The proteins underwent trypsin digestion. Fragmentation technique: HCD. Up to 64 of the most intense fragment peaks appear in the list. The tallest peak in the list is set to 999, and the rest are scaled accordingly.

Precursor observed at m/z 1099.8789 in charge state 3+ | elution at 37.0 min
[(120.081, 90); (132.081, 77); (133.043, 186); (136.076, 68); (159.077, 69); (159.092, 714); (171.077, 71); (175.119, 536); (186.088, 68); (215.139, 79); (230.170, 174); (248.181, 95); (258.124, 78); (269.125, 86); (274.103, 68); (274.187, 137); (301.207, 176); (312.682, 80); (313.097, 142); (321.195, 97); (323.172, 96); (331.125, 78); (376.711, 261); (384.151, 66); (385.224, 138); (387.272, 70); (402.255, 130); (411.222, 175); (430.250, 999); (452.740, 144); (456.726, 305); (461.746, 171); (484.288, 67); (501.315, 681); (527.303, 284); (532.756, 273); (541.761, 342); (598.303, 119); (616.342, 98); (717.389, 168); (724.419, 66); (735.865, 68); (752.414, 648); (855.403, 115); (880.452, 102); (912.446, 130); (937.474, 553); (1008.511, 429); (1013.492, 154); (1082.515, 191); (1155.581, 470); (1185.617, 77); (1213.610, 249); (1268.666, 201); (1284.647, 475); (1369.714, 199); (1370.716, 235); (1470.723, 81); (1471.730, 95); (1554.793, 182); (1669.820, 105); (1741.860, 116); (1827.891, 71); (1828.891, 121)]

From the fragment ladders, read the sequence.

From precursor m/z 1099.8789 and charge 3+, the neutral mass comes to 3296.615 Da.

y series, read from the C-terminus, beginning at water plus a proton (19.018):
y1 175.119: +156.101 = R
y2 274.187: +99.068 = V
y3 387.272: +113.085 = L/I
y4 501.315: +114.043 = N
y5 616.342: +115.027 = D
y6 717.389: +101.047 = T
y7 880.452: +163.063 = Y
y8 937.474: +57.022 = G
y9 1008.511: +71.037 = A
y10 1155.581: +147.070 = F
y11 1268.666: +113.085 = L/I
y12 1369.714: +101.048 = T
y14 1554.793: +185.079 = a gap that may be A + N, or G + Q (this step gives no order)
y15 1669.820: +115.027 = D
y17 1827.891: +158.071 = a gap that may be A + S, or G + T (this step gives no order)
The whole peptide (MH+) lies 1469.73 above the last y ion, matching a stretch that the mass alone does not identify

Here is the b series, read from the N-terminus and starting from a proton (1.007):
b1 301.207: +300.200 = A with the terminal +229.16
b2 430.250: +129.043 = E
b3 527.303: +97.053 = P
b5 752.414: +225.111 = a gap that may be P + Q (this step gives no order)
b6 912.446: +160.032 = C(+57.02)
b7 1013.492: +101.046 = T
b9 1213.610: +200.118 = a gap that may be L/I + S, or T + V (this step gives no order)
b10 1284.647: +71.037 = A
b11 1470.723: +186.076 = W

That gives [TMT6plex]-AEP{225.111}C[Carbamidomethyl]T{200.118}AW{158.071}D{185.079}TLFAGYTDNLVR; these steps do not settle the rest. L = Leu or Ile.

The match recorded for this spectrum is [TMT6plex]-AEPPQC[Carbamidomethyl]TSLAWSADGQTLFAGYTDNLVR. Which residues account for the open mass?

The gap of 225.111 is PQ, calculated 225.111.
The gap of 200.118 is SL, calculated 200.116.
The gap of 158.071 is SA, calculated 158.069.
The gap of 185.079 is GQ, calculated 185.080.
The whole peptide comes to 3296.597 Da, against 3296.615 measured.

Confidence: confident
What each peak is: 120.081 imm F; 133.043 imm C(cam); 136.076 imm Y; 159.077 int(SA); 159.092 imm W; 175.119 y1; 186.088 int(GQ); 215.139 int(TL); 230.170 cleaved tag; 258.124 int(AW); 274.103 int(SAD); 274.187 y2; 301.207 b1; 323.172 int(PPQ); 331.125 int(TDN); 387.272 y3; 402.255 a2; 430.250 b2; 484.288 y4-NH3; 501.315 y4; 527.303 b3; 616.342 y5; 717.389 y6; 724.419 a5; 752.414 b5; 880.452 y7; 912.446 b6; 937.474 y8; 1008.511 y9; 1013.492 b7; 1082.515 b8-H2O; 1155.581 y10; 1185.617 a9; 1213.610 b9; 1268.666 y11; 1284.647 b10; 1369.714 y12; 1370.716 y12 isotope; 1470.723 b11; 1471.730 b11 isotope; 1554.793 y14; 1669.820 y15; 1827.891 y17; 1828.891 y17 isotope